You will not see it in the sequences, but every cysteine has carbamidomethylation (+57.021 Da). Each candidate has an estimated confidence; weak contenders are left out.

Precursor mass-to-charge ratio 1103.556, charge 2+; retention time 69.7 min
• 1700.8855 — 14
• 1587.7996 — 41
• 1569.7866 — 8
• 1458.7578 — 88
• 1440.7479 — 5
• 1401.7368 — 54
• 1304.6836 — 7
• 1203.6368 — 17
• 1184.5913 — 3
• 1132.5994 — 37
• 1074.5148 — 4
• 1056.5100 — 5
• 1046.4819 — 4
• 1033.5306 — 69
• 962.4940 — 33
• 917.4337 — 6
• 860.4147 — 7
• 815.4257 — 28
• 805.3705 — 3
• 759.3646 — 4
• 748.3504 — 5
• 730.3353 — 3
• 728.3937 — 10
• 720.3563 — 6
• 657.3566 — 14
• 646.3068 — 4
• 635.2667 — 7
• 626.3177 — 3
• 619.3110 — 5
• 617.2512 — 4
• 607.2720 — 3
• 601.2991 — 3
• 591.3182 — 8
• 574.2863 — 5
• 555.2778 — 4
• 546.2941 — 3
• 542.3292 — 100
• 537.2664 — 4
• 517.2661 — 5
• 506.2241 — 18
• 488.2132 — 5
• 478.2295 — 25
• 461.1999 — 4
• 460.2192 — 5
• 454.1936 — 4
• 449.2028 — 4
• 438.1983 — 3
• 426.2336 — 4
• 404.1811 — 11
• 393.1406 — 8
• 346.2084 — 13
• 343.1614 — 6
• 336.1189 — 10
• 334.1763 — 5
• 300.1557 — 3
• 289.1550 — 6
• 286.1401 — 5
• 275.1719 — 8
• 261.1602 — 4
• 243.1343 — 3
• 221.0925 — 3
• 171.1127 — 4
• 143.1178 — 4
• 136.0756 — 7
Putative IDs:
* GLDGYLEGPTAVAFSADPVAGAK, 99%
Modified residues: none | Formula: C99H152N24O33 | Theoretical neutral mass: 2205.0954 Da | Intensity explained: 85% | Observed mass: 2205.097 Da | Termini: one end was not made by the enzyme | Order not shown by the fragments: G1-L2, P18-V19, G21-K23
What each peak is: 542.3292 is y6; 1458.7578 is y16; 1033.5306 is y11; 1401.7368 is y15; 1587.7996 is y17; 1132.5994 is y12; 962.4940 is y10; 815.4257 is y9; 478.2295 is a5; 506.2241 is b5; 1203.6368 is y13; 1700.8855 is y18; 657.3566 is y7; 346.2084 is y4; 728.3937 is y8; 336.1189 is int(DGY); 1569.7866 is y17-H2O; 275.1719 is y3; 136.0756 is immonium Y; 1304.6836 is y14; 720.3563 is a7; 343.1614 is b4; 488.2132 is b5-H2O; 619.3110 is b6; 748.3504 is b7; 517.2661 is y11++; 334.1763 is int(GYL); 286.1401 is b3; 1440.7479 is y16-H2O; 143.1178 is a2; 1074.5148 is b11; 171.1127 is b2; 449.2028 is int(LDGY); 243.1343 is int(LE); 221.0925 is int(GY); 601.2991 is b6-H2O; 730.3353 is b7-H2O; 300.1557 is int(LEG); 805.3705 is b8

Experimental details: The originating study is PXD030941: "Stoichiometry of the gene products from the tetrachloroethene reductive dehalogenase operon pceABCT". Protease for the digest: trypsin. Acquired on Orbitrap Exploris 480.